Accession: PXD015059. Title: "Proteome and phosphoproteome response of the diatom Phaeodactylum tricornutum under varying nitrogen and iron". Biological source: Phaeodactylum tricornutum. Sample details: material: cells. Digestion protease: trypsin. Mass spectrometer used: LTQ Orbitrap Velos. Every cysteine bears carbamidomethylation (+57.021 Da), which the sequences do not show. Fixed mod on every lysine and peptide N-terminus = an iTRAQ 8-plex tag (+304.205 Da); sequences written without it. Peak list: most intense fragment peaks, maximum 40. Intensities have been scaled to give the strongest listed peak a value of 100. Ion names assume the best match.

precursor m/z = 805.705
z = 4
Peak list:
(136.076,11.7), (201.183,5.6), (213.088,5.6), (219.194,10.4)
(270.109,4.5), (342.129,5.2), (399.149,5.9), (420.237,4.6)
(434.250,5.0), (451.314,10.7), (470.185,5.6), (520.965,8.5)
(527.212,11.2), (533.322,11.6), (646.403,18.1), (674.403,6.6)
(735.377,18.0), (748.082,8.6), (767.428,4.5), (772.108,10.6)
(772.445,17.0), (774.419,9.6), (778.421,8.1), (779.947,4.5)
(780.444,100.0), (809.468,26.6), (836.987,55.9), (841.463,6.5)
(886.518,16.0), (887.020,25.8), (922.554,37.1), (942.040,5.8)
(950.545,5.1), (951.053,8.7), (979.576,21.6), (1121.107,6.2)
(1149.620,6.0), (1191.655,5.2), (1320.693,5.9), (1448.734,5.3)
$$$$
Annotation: y10^2 at 780.444, y11^2 at 836.987, b5 at 922.554, b4 at 809.468, y12^2 iso1 at 887.020, b6 at 979.576, b3 at 646.403, y12^2 at 886.518, imm. Y at 136.076, b2 at 533.322, y13^2 iso1 at 951.053, y8^2 at 674.403, y16^2 at 1121.107, y17^2 at 1149.620, int. GPDE at 399.149, b9 at 1320.693, y13-NH3^2 at 942.040, int. PDEQ at 470.185, int. PD at 213.088, b10 at 1448.734, int. PDE at 342.129, b8 at 1191.655, y13^2 at 950.545, b1 at 434.250, int. GPD at 270.109
Assignment: EVLYLGPDEQVIPDDINWVIKR (prob. 99%)
Mods: only the fixed ones
Elemental formula: C134[13C]14H235N35[15N]2O42
Bond coverage: 12 of 21
Protein match: Glutamate/phenylalanine/leucine/valine/L-tryptophan dehydrogenase C-terminal domain-containing protein (PHATRDRAFT_45239, B7FWY4)
Protein positions: 662-683
Species: Phaeodactylum tricornutum